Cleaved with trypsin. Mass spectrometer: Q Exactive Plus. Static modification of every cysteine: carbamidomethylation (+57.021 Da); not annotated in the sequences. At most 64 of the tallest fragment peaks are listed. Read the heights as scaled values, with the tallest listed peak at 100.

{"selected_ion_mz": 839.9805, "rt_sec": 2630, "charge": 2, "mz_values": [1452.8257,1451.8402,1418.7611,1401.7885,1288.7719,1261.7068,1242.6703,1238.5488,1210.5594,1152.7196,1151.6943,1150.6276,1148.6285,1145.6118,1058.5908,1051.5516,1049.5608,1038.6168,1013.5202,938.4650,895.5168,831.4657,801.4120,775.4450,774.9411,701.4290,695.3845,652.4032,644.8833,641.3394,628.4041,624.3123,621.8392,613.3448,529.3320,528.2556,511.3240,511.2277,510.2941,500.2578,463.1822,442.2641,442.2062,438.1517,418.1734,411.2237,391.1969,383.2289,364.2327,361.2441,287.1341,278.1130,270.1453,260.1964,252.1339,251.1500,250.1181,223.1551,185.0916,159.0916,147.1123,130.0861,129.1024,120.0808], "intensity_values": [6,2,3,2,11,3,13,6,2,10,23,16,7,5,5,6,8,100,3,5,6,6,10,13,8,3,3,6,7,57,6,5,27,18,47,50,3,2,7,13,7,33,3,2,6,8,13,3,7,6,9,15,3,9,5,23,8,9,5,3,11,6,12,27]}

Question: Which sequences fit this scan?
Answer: NYLHLPAEIVPATLK (confident, 99%)

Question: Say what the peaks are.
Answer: {"129.1024": "y1-H2O", "130.0861": "y1-NH3", "147.1123": "y1", "223.1551": "int. LH-CO", "250.1181": "a2", "251.1500": "int. LH", "252.1339": "int. PAT-H2O", "260.1964": "y2", "270.1453": "int. PAT", "278.1130": "b2", "361.2441": "y3", "364.2327": "int. LHL", "383.2289": "int. PATL", "391.1969": "b3", "411.2237": "int. LPAE", "500.2578": "a4", "510.2941": "int. PAEIV", "511.2277": "b4-NH3", "511.3240": "y5-H2O", "528.2556": "b4", "529.3320": "y5", "613.3448": "a5", "624.3123": "b5-NH3", "628.4041": "y6", "641.3394": "b5", "644.8833": "y12 2+", "701.4290": "y13 2+", "831.4657": "precursor-NH3 2+", "938.4650": "b8", "1038.6168": "y10", "1051.5516": "b9", "1150.6276": "b10", "1151.6943": "y11", "1288.7719": "y12"}

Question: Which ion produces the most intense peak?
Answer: At m/z 1038.6168 the ion is y10, which denotes the last 10 residues (PAEIVPATLK), charge 1+.